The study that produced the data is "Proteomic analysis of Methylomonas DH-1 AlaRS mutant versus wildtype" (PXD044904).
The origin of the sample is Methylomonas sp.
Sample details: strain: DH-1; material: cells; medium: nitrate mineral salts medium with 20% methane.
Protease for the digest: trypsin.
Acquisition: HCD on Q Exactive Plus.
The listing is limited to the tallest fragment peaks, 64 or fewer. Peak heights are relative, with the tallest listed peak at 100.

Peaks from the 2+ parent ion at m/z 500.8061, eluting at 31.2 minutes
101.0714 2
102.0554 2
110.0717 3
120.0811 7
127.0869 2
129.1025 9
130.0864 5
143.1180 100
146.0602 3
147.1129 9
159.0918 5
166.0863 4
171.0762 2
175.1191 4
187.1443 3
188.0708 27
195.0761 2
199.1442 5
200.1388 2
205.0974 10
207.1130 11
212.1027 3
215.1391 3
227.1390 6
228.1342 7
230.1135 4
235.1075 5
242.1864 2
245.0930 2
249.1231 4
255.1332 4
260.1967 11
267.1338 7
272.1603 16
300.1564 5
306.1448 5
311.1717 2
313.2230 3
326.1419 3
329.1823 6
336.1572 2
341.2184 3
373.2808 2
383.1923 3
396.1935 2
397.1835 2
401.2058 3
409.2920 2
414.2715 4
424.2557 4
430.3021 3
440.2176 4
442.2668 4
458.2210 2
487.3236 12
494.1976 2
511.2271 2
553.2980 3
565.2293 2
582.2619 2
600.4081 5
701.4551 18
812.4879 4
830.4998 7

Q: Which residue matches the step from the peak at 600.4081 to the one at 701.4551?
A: For a gap of 101.0470, the match is threonine (T), with residue mass 101.0477.

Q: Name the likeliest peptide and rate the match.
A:
1. (cam)-LETLGGILK - 0.85

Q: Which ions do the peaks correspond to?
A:
  143.1180 a1
  701.4551 y7
  272.1603 a2
  487.3236 y5
  260.1967 y2
  147.1129 y1
  129.1025 y1-H2O
  830.4998 y8
  228.1342 int. LGG
  329.1823 int. TLGG
  300.1564 b2
  600.4081 y6
  130.0864 y1-NH3
  812.4879 y8-H2O
  215.1391 int. TL
  187.1443 int. TL-CO
  430.3021 y4
  341.2184 int. LGGI
  383.1923 b3-H2O
  401.2058 b3
  553.2980 b5-H2O
  242.1864 y2-H2O
  102.0554 imm E
  373.2808 y3